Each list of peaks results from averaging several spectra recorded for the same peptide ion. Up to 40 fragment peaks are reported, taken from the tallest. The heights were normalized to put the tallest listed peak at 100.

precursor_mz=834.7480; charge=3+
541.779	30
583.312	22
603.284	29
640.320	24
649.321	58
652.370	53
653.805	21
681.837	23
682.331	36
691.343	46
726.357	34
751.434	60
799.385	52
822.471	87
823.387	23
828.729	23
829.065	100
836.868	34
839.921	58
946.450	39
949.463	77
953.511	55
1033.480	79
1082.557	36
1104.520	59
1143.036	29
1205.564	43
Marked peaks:
583.31,y5
799.39,y7 +SE
946.45,y8 +F
1033.48,y9 +S
1104.52,y10 +A
1205.56,y11 +T
603.28,y11 2+
653.81,y12 2+ +T
652.37,b6
751.43,b7 +V
822.47,b8 +A
953.51,b9 +M
1082.56,b10 +E
541.78,b10 2+
649.32,b12 2+ +NT
1143.04,b21 2+
640.32,b12-H2O 2+
726.36,b14-H2O 2+
828.73,precursor-H2O 3+
829.07,precursor-NH3 3+
Peptide matches:
#1 RPDVIAVAMENTTASFSEHLDAK	confident, 99%
Modified residues: none | Formula: C107H172N30O37S | Calculated mass: 2501.2220 Da | Share of listed intensity explained: 76% | Backbone bonds with an ion: 13 of 22 | Order not shown by the fragments: R1-A6, S17-E18, H19-D21, A22-K23

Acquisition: In terms of species, the sample is from Zea mays. MS2 fragmentation method: CID.